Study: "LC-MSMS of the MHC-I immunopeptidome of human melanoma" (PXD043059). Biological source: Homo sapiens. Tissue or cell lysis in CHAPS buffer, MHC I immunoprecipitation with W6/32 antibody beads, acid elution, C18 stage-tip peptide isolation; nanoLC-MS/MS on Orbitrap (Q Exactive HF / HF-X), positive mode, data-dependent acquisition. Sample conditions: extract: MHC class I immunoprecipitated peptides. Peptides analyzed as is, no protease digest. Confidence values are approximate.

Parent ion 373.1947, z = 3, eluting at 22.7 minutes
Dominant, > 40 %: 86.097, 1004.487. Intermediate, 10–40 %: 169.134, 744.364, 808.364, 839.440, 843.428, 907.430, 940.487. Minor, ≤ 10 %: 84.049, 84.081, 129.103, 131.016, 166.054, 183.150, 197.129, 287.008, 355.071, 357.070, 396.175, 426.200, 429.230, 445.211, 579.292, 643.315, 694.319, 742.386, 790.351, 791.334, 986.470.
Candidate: LPVNDREKM[+15.9949]
Assignment confidence: 99%
Error: +2.3 ppm
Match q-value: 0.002
Protein: Phospholipase A1 member A (PLA1A, Q53H76)
Protein positions: 424-432
Protein's organism: Homo sapiens
Labelled peaks:
- 166.054: y1 +M[+15.9949]
- 579.292: y4 +REK
- 694.319: y5 +D
- 808.364: y6 +N
- 907.430: y7 +V
- 1004.487: y8 +P
- 744.364: y6-64
- 790.351: y6-18
- 791.334: y6-17
- 396.175: y6-17^2+
- 843.428: y7-64
- 445.211: y7-18^2+
- 940.487: y8-64
- 986.470: y8-18
- 183.150: a2
- 169.134: internal PV-28
- 197.129: internal PV
- 426.200: internal PVND
- 84.081: K-17 immonium
- 86.097: L/I immonium